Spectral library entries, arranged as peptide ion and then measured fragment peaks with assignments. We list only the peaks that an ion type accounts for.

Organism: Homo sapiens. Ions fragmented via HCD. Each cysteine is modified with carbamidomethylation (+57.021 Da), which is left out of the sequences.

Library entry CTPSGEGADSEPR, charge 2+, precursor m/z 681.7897
185.093 3 internal-PS
262.088 10 b2
272.174 28 y2
371.161 3 internal-PSGE
488.249 12 y4
551.249 100 y11++
592.769 16 y12-H2O++
601.768 17 y12++
614.226 4 b6-H2O
632.242 7 b6
672.781 23 parent-H2O++
674.316 7 y6
731.337 31 y7
760.305 2 b8
917.399 16 y9
1004.435 10 y10
1101.489 35 y11
Assignment confidence: 0.99

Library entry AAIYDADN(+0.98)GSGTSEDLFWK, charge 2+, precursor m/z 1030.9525
120.081 10 immonium F
129.102 11 y1-H2O
130.086 9 y1-NH3
136.075 42 immonium Y
143.081 17 b2
147.113 21 y1
159.092 14 immonium W
249.160 16 internal-IY-CO
251.103 10 internal-YD-CO
256.165 100 b3
277.155 12 internal-IY
279.097 45 internal-YD
302.099 12 internal-DAD
306.160 11 internal-FW-CO
316.166 10 y2-NH3
333.192 64 y2
334.155 8 internal-FW
350.134 25 internal-YDA
392.181 36 internal-IYD
463.218 9 internal-AIYD
465.160 24 internal-YDAD
480.260 56 y3
534.255 11 b5
593.344 42 y4
708.369 28 y5
837.408 9 y6
924.448 29 y7
1025.480 12 y8
1082.512 30 y9
1226.565 51 y11
1341.592 24 y12
1456.614 27 y13
1642.679 27 y15
1805.748 17 y16
Assignment confidence: 0.90

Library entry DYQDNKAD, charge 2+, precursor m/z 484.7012
134.045 9 y1
136.076 17 immonium Y
205.082 3 y2
243.146 5 internal-NK
244.094 3 internal-QD
251.103 100 a2
261.088 3 b2-H2O
279.098 10 b2
292.130 2 internal-YQ
314.183 2 internal-NKA
333.178 7 y3
336.652 8 y6-H2O++
345.658 3 y6++
358.136 2 internal-QDN
358.174 2 internal-DNK
407.158 2 b3
429.211 7 y4-H2O
447.220 9 y4
544.237 2 y5-H2O
545.227 3 y5-NH3
562.248 15 y5
672.296 9 y6-H2O
673.281 28 y6-NH3
690.307 13 y6
835.358 3 b7
Assignment confidence: 0.99